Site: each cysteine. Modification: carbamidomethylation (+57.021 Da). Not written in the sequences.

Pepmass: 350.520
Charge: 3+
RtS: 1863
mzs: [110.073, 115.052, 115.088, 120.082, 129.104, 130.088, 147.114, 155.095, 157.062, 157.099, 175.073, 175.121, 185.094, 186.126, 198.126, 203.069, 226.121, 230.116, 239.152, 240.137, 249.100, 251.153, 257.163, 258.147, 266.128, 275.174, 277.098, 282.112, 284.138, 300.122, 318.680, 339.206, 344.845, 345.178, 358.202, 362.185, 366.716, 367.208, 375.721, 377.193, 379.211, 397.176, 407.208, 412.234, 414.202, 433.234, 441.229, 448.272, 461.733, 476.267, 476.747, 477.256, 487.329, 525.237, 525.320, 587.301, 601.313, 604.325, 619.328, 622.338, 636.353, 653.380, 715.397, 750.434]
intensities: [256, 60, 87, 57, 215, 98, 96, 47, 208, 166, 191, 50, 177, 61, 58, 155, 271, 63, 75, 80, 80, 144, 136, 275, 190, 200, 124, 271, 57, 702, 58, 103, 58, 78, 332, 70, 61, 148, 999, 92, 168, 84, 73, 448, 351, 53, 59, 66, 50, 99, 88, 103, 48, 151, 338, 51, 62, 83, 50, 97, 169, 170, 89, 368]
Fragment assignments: 147.114 = y1 +K | 275.174 = y2 +Q | 412.234 = y3 +H | 525.320 = y4 +L | 653.380 = y5 +Q | 750.434 = y6 +P | 375.721 = y6^2 | 433.234 = y7^2 +D | 476.747 = y8^2 +S | 185.094 = b2 +PS | 300.122 = b3 +D | 397.176 = b4 +P | 525.237 = b5 +Q | 129.104 = y1-18 | 130.088 = y1-17 | 257.163 = y2-18 | 258.147 = y2-17 | 636.353 = y5-17 | 318.680 = y5-17^2 | 367.208 = y6-17^2 | 282.112 = b3-18 | 157.099 = a2 | 344.845 = precursor-17^3 | 175.073 = int(SD-28) | 198.126 = int(PQ-28) | 203.069 = int(SD) | 226.121 = int(PQ) | 251.153 = int(LH) | 266.128 = int(HQ) | 339.206 = int(PQL) | 379.211 = int(QLH) | 476.267 = int(PQLH) | 604.325 = int(PQLHQ) | 110.073 = imm. H
Possible sequences:
#1 PSDPQLHQK (prob. 99%)
Modifications: none; Chemical formula: C45H72N14O15; Monoisotopic mass: 1048.5302 Da; Share of listed intensity explained: 72%; Backbone bonds with an ion: 8 of 8; Source protein: Autoimmune regulator (AIRE, O43918); Residues: 286-294; Species: Homo sapiens; Order taken from the database: none

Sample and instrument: The biological source of the sample is Homo sapiens. Fragmentation used: HCD.